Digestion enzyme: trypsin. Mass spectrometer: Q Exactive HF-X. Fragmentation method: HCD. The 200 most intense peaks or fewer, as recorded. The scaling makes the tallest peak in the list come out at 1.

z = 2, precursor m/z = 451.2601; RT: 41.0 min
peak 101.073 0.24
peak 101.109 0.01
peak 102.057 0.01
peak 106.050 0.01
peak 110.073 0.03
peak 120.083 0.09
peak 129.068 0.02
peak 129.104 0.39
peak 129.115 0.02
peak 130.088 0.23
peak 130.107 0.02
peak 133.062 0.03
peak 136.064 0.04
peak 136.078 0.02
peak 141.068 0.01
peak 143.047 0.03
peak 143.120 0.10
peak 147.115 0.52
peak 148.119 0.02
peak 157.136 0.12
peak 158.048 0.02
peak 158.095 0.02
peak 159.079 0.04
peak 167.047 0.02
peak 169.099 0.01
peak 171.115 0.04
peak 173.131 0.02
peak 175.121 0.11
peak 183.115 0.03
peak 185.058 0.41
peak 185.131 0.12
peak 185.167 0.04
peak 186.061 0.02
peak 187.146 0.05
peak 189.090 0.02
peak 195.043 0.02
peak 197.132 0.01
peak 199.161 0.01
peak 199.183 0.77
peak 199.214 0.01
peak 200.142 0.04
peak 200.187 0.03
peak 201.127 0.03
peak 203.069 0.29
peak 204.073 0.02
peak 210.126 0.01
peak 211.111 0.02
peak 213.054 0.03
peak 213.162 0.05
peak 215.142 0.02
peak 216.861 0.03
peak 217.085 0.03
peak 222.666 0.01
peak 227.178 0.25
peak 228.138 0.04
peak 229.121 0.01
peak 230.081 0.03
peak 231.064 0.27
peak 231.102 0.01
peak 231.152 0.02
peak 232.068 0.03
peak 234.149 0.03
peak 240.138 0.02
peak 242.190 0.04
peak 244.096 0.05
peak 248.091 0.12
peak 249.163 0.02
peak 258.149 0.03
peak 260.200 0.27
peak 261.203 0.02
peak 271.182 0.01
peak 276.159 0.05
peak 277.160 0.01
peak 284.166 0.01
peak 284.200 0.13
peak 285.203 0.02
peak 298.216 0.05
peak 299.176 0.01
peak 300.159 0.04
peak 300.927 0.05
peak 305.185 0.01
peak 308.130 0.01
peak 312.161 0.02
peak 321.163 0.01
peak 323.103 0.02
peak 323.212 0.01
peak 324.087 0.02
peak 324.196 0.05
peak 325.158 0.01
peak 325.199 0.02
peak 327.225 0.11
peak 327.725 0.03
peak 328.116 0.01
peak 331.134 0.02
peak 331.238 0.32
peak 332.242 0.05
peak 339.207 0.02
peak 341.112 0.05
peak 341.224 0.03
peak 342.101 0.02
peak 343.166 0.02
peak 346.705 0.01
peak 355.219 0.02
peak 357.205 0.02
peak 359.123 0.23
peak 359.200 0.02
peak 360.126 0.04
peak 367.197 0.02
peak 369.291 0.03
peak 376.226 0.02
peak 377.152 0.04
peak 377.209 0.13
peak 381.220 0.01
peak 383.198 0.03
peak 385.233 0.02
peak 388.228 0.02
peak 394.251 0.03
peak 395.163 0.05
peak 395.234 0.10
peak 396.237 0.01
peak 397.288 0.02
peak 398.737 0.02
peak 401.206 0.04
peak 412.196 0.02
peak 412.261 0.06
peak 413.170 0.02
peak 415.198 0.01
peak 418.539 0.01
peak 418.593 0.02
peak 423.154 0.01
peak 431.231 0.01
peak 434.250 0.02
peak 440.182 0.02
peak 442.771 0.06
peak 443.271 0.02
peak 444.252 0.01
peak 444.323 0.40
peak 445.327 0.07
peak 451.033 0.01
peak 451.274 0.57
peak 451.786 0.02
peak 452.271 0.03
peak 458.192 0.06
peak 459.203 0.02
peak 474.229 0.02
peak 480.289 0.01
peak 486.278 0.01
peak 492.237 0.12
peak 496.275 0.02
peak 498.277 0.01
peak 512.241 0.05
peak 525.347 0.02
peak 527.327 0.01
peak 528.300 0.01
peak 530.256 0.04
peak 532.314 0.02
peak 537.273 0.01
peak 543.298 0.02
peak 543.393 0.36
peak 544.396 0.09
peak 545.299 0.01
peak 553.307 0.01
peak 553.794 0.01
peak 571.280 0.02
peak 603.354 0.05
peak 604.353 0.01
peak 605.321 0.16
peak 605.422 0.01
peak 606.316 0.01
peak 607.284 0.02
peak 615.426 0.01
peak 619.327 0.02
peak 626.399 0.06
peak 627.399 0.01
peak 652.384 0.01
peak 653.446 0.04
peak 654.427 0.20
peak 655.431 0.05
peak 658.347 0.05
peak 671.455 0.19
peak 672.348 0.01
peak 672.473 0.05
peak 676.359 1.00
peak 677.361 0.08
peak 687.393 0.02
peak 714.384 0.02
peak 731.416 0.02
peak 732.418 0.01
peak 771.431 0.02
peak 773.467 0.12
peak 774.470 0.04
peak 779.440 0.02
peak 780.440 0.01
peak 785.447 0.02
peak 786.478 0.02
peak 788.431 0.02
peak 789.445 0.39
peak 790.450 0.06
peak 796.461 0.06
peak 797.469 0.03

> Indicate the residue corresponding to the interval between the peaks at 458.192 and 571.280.
The spacing comes out at 113.088. That corresponds to leucine or isoleucine (L/I), residue mass 113.084.

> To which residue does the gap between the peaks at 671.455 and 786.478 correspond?
The gap amounts to 115.023; the matching residue is aspartate (D) at residue mass 115.027.

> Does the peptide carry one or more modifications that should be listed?
Negative.

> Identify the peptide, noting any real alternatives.
DDQVLAIK
P(correct): 99%
Could also be: -

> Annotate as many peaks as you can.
[(147.115, "y1"), (444.323, "y4"), (129.104, "y1-H2O"), (543.393, "y5"), (331.238, "y3"), (203.069, "a2"), (231.064, "b2"), (260.200, "y2"), (101.073, "imm(Q)"), (130.088, "y1-NH3"), (359.123, "b3"), (654.427, "y6-NH3"), (671.455, "y6"), (284.200, "int VLA"), (544.396, "y5 13C"), (445.327, "y4 13C"), (458.192, "b4"), (412.261, "int QVLA"), (655.431, "y6-NH3 13C"), (298.216, "int LAI"), (332.242, "y3 13C"), (341.112, "b3-H2O"), (242.190, "y2-H2O"), (360.126, "b3 13C"), (213.054, "b2-H2O"), (341.224, "int QVL"), (232.068, "b2 13C"), (786.478, "y7"), (397.288, "int VLAI"), (261.203, "y2 13C"), (385.233, "y7-NH3++"), (148.119, "y1 13C"), (130.107, "y1-H2O 13C"), (343.166, "int DQV"), (204.073, "a2 13C"), (440.182, "b4-H2O"), (342.101, "b3-NH3"), (571.280, "b5"), (285.203, "int VLA 13C"), (222.666, "y4++"), (101.109, "imm(K)")]

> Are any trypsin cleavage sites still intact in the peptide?
The peptide contains none.

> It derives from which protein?
Polyphosphate kinase (ppk, A0AB35G0G9, Leuconostoc gelidum), residues 360 to 367 (not unique: other genes encoding it, 1).